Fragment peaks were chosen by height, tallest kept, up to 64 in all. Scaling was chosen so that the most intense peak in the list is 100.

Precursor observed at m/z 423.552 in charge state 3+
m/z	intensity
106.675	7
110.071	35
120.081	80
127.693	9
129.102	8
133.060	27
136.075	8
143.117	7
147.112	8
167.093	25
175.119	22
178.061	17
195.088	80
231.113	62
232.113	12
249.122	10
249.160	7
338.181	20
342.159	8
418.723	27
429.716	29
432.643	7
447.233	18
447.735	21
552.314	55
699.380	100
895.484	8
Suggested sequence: EFVGHFTLYR
Probability: 0.99
Chemical formula: C61H85N15O15
Calculated monoisotopic mass: 1267.6350 Da
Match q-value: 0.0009
Neutral mass: 1267.634 Da
Stretches of unproven order: E1-V3, T7-L8
Ions assigned: 699.380 [y5]; 120.081 [Imm-F]; 195.088 [int GH]; 552.314 [y4]; 110.071 [Imm-H]; 418.723 [y6++]; 167.093 [int GH-CO]; 175.119 [y1]; 447.735 [y7++ 13C]; 338.181 [y2]; 447.233 [y7++]; 249.122 [a2]; 136.075 [Imm-Y]

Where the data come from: Source species: Flavobacterium johnsoniae. Sample conditions: strain: CJ1827 (streptomycin-resistant derivative of ATCC 17061); material: cell lysate; medium: Casitone Yeast Extract (CYE); extract: anti-GFP co-immunoprecipitation after DSSO cross-linking. The peptides come from proteins digested with trypsin. Recorded on Q Exactive Plus. Multiply charged fragments may be listed at their singly charged m/z, since the data were charge-deconvoluted.